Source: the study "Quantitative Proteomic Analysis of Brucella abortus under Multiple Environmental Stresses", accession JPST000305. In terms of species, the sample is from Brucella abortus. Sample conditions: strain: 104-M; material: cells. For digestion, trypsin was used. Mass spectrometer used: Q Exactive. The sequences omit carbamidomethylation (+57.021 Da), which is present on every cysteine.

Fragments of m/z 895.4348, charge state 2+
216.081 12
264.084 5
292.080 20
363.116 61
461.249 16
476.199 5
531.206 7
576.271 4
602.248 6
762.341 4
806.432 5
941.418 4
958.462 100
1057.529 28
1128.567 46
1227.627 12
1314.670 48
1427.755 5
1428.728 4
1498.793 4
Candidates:
1. CMAISVAVPVGEDTANR, probability 0.99
Formula: C73H124N22O26S2; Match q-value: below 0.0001; Taxon: Brucella abortus; Precursor neutral mass: 1788.855 Da; Residues the ladder does not order: C1-M2, P9-V10, G11-E12, T14-R17
Peak annotations: {"264.084": "a2", "292.080": "b2", "363.116": "b3", "461.249": "y4", "476.199": "b4", "576.271": "y5", "762.341": "y7", "958.462": "y9", "1057.529": "y10", "1128.567": "y11", "1227.627": "y12", "1314.670": "y13", "1427.755": "y14", "1498.793": "y15"}